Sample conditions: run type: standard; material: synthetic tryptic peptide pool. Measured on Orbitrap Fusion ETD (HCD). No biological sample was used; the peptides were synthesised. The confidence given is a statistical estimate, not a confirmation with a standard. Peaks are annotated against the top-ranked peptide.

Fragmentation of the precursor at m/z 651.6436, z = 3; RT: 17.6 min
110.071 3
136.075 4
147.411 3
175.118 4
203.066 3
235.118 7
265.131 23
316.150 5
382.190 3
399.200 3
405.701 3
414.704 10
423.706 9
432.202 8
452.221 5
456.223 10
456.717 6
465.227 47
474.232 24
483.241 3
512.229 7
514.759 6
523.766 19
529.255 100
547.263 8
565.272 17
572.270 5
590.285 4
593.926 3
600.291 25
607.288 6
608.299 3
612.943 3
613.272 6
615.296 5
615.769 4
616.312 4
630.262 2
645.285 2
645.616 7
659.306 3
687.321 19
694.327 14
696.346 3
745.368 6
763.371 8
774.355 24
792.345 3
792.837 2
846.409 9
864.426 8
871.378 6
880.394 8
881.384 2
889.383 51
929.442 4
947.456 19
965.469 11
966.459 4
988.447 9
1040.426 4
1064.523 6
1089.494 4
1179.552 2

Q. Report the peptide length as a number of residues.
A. Its length is 19 residues.

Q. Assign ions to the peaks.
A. 175.118 y1, 432.202 y3, 529.255 y4, 265.131 y4 2+, 600.291 y5, 687.321 y6, 774.355 y7, 889.383 y8, 988.447 y9, 1089.494 y10, 235.118 b2, 565.272 b6, 763.371 b8, 382.190 b8 2+, 864.426 b9, 965.469 b10, 483.241 b10 2+, 1064.523 b11, 1179.552 b12, 590.285 b12 2+, 512.229 y4-NH3, 871.378 y8-H2O, 547.263 b6-H2O, 846.409 b9-H2O, 423.706 b9-H2O 2+, 947.456 b10-H2O, 474.232 b10-H2O 2+, 523.766 b11-H2O 2+, 203.066 internal DS, 316.150 internal TVD, 615.296 internal PTTTVD, 110.071 H immonium, 966.459 b10 M+1

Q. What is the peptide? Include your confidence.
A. HPATGTPTTTVDSSAPPC(+57.02)R - 99%

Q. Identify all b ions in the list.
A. b2, b6, b8, b9, b10, b11 and b12.

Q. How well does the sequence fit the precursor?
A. A theoretical m/z of 651.6425 puts the error at +1.6 ppm.

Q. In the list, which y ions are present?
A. y1, y3, y4, y5, y6, y7, y8, y9 and y10.

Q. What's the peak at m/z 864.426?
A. It is b9 at m/z 864.426: the first 9 residues (HPATGTPTT), charge 1+.